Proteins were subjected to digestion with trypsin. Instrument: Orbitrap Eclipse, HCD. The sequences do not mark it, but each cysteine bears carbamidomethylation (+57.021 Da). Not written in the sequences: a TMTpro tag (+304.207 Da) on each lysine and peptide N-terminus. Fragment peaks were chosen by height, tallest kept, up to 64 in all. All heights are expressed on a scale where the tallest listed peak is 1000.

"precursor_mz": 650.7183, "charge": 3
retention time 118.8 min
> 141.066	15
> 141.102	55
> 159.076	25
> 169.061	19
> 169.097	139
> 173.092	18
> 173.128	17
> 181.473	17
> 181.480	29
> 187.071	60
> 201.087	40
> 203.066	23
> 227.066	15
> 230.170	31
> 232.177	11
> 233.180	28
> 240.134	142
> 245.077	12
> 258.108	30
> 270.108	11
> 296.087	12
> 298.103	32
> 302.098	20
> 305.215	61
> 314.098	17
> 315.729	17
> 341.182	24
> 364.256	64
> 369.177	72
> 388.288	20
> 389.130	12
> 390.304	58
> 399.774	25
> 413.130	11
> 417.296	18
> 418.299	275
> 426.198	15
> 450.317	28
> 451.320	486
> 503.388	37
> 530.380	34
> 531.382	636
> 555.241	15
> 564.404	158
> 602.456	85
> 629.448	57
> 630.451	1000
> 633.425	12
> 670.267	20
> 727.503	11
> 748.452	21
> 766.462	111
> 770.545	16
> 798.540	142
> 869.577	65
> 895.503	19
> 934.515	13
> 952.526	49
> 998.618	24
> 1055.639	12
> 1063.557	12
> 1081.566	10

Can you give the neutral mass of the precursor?
Neutral mass = 3 × (m/z − 1.00728) = 1949.133 Da.

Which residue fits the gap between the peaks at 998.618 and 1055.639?
The distance between the peaks is 57.021, which fits the residue mass of glycine (G), 57.021.

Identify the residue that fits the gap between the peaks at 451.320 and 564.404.
A residue mass of 113.084, that of leucine or isoleucine (L/I), matches the observed gap of 113.084.

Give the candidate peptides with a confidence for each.
LLVPAAEGEDSLK
Match confidence: confident

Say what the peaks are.
int(PA-CO) 141.102 | int(EG-CO) 159.076 | int(EG-H2O) 169.061 | int(PA) 169.097 | int(AE-CO) 173.092 | int(EG) 187.071 | int(AE) 201.087 | int(DS) 203.066 | int(ED-H2O) 227.066 | int(PAA) 240.134 | int(ED) 245.077 | int(AEG) 258.108 | int(GED) 302.098 | tag ion 305.215 | int(PAAE) 369.177 | int(GEDS) 389.130 | a1 390.304 | b1 418.299 | int(PAAEG) 426.198 | y1 451.320 | a2 503.388 | b2 531.382 | int(PAAEGE) 555.241 | y2 564.404 | a3 602.456 | b3 630.451 | y3-H2O 633.425 | b4 727.503 | y4-H2O 748.452 | y4 766.462 | a5 770.545 | b5 798.540 | b6 869.577 | y5 895.503 | y6-H2O 934.515 | y6 952.526 | b7 998.618 | b8 1055.639 | y7-H2O 1063.557 | y7 1081.566

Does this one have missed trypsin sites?
No missed sites.

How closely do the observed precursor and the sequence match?
Error in ppm: 0.0 (calculated m/z 650.7183).

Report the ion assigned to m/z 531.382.
It is b2 at m/z 531.382: the first 2 residues (LL), charge 1+.